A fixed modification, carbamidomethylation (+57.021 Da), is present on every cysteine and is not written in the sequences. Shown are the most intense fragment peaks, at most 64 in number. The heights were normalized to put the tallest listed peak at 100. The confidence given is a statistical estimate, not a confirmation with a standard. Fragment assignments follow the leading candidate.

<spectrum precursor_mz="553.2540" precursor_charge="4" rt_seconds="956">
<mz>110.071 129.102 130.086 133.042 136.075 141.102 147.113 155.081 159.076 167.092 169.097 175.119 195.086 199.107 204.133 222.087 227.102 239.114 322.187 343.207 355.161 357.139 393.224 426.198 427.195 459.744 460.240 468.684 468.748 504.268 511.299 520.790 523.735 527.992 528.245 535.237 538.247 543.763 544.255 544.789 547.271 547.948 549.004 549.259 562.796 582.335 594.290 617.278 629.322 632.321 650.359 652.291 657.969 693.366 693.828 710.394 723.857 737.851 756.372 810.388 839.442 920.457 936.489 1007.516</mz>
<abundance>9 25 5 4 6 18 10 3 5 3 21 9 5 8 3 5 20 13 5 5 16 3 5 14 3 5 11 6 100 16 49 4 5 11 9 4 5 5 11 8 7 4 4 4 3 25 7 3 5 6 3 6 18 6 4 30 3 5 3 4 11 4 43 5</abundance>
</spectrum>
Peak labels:
ion	m/z
y1 +R	175.119
y2 +F	322.187
y3 +A	393.224
y5 +EK	650.359
y6 +C	810.388
y16+++	657.969
y17++++ +H	527.992
b2 +TH	239.114
immonium H	110.071
immonium C(cam)	133.042
immonium Y	136.075
y17++++ iso1	528.245
Matches: {"THSAGRPYQCNQCEKAFR": 0.90}
Modified residues: only the fixed ones; Elemental formula: C91H140N32O29S2; Mass error: -1.6 ppm; Matched intensity: 14%; Bonds covered: 7 of 17; Precursor neutral mass: 2208.987 Da; Order taken from the database: S3-Q12, E14-K15

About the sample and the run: Recorded for this sample: run type: standard. These are HCD spectra. Source: synthetic peptides.